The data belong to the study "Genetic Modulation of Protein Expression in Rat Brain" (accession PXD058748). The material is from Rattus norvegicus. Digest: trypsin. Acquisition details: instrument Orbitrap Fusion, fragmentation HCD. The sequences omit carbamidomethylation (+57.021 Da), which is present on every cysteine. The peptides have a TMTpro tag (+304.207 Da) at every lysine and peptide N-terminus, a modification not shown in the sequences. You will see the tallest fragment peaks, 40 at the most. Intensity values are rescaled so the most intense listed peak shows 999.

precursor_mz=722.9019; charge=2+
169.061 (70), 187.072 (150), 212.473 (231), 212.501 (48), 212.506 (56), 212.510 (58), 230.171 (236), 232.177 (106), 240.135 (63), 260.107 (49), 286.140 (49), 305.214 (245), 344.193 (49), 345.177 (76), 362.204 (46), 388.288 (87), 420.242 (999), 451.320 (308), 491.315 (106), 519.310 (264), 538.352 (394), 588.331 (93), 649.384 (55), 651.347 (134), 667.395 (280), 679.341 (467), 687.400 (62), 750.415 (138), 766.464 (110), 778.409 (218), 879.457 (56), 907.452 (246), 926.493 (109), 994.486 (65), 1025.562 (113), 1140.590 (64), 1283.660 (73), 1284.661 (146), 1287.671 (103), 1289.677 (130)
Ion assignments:
451.320	y1 +K
538.352	y2 +S
667.395	y3 +E
766.464	y4 +V
926.493	y5 +C
1025.562	y6 +V
420.242	b1 +D
519.310	b2 +V
679.341	b3 +C
778.409	b4 +V
907.452	b5 +E
994.486	b6 +S
649.384	y3-H2O
491.315	a2
651.347	a3
750.415	a4
879.457	a5
260.107	internal VC
305.214	intact tag
Shortlist:
1. DVCVESK [near certain, 99%]
PTMs: only the fixed ones; Chemical formula: C49[13C]14H107N11[15N]4O20S; Monoisotopic mass: 1443.7889 Da; Mass error: +0.3 ppm; Share of listed intensity explained: 69%; Organism: Rattus norvegicus; Measured neutral mass: 1443.789 Da